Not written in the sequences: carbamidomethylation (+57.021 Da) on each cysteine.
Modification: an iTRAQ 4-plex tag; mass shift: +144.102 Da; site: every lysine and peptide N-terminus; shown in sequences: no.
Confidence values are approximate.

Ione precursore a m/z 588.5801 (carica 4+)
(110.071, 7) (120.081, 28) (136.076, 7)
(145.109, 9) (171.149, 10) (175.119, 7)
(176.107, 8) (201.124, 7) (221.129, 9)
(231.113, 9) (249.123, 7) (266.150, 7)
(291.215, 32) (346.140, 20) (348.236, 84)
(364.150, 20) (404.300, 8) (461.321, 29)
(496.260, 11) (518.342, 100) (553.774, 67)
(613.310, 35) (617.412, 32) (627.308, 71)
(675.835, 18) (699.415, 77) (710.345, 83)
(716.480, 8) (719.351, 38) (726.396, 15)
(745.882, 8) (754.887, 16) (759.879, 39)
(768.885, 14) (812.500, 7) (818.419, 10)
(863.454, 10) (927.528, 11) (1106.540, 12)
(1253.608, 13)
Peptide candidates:
* TFYGLHQDFPSVVVVGLGK | very high, 99%
Formula: C106[13C]6H171N25[15N]2O28; Error: -0.7 ppm; Bonds covered: 15 of 18; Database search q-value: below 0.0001; Organism: Mus musculus; Measured neutral mass: 2350.291 Da; Stretches of unproven order: T1-G4
Interpreted peaks: 110.071 is imm(H), 120.081 is imm(F), 136.076 is imm(Y), 145.109 is tag ion, 291.215 is y1, 348.236 is y2, 461.321 is y3, 496.260 is b7++, 518.342 is y4, 553.774 is b8++, 613.310 is b4, 617.412 is y5, 627.308 is b9++, 675.835 is b10++, 710.345 is b11-H2O++, 716.480 is y6, 719.351 is b11++, 726.396 is b5, 759.879 is b12-H2O++, 768.885 is b12++, 818.419 is b13++, 863.454 is b6, 1106.540 is b8, 1253.608 is b9

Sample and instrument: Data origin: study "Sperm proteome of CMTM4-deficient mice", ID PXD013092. The material is from Mus musculus. Pooled sperm proteins reduced with DTT, alkylated with iodoacetamide, trypsin digested overnight, iTRAQ labelled; analysed on a Q Exactive. Sample details: material: sperm; itraq mix: Cmtm4 knockout and wild type. Digestion of the proteins employed trypsin. The measurements were made on Q Exactive.